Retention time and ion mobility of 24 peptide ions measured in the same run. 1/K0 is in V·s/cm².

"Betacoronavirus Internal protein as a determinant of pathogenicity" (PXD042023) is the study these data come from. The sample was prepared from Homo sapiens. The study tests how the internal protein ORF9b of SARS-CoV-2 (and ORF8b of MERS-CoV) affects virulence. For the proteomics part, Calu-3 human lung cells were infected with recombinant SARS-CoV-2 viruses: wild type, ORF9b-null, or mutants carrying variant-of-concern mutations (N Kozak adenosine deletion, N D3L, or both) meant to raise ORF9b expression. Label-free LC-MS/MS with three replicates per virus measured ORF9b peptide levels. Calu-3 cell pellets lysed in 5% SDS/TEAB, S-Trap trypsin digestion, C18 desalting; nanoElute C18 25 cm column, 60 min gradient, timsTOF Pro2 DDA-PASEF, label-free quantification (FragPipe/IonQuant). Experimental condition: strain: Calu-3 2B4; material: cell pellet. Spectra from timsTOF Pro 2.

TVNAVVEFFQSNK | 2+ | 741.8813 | 43.6 min | 1.063
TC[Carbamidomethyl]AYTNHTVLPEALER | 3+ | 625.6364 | 31.1 min | 0.839
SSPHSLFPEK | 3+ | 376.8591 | 18.4 min | 0.729
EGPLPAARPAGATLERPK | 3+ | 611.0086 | 22.7 min | 0.892
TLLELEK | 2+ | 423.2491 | 29.8 min | 0.797
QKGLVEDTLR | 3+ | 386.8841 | 18.8 min | 0.761
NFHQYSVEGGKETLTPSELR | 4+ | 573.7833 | 28.9 min | 0.878
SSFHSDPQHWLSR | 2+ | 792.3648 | 25.5 min | 1.040
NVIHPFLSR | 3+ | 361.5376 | 25.9 min | 0.757
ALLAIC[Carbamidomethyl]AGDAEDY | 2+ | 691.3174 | 44.9 min | 0.979
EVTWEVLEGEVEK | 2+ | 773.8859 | 43.4 min | 1.022
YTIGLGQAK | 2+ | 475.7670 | 24.7 min | 0.825
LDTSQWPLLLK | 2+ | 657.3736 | 47.5 min | 0.937
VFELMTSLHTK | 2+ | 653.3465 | 35.8 min | 1.003
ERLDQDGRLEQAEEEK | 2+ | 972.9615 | 38.6 min | 1.122
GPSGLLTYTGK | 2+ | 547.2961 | 28.6 min | 0.859
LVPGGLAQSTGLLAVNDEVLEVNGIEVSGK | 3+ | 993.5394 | 51.9 min | 1.168
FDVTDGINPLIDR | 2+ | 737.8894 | 45.0 min | 1.012
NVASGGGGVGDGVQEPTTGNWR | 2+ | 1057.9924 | 30.0 min | 1.154
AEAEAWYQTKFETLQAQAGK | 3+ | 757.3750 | 37.9 min | 0.993
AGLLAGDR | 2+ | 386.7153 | 16.9 min | 0.761
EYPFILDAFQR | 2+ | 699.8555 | 49.7 min | 0.982
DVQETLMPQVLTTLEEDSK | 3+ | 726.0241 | 52.1 min | 0.884
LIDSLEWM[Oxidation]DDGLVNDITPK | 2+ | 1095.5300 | 49.2 min | 1.221